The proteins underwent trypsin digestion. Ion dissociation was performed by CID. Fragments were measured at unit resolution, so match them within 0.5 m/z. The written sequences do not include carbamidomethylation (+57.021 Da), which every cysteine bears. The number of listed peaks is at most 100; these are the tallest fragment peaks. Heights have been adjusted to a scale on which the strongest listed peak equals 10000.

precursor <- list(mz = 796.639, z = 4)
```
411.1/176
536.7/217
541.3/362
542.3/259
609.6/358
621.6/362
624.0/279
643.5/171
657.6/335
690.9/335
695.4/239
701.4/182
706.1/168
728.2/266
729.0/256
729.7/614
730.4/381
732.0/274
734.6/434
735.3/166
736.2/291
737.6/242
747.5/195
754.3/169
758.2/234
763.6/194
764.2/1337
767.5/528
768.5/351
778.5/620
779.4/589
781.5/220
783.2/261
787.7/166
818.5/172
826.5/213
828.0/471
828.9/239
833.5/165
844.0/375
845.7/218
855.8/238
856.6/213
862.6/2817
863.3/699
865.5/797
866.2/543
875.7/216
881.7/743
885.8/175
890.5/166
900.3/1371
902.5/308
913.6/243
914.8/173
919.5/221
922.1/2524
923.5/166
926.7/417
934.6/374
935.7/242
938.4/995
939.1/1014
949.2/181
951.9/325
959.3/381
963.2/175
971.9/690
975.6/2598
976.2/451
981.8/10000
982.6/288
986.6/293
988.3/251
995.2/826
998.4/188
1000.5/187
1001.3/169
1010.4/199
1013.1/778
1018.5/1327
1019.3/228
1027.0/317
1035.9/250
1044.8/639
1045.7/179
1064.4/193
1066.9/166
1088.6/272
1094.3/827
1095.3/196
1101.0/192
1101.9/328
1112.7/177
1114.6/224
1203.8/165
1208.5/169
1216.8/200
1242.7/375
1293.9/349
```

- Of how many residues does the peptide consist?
  Its length is 28 residues.

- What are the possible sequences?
  EMPALGEEEQQVINGEQVPELMTHLFSK (0.98)

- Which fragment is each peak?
  865.5,y15++
922.1,y16++
862.6,y22+++
975.6,y26+++
1242.7,b11

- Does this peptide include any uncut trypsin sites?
  There are none.

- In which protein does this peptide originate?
  Glutamate--tRNA ligase (gltX, A6QEI0), residues 390 to 417.

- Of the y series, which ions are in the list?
  y15, y16, y22 and y26.

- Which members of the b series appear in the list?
  b11.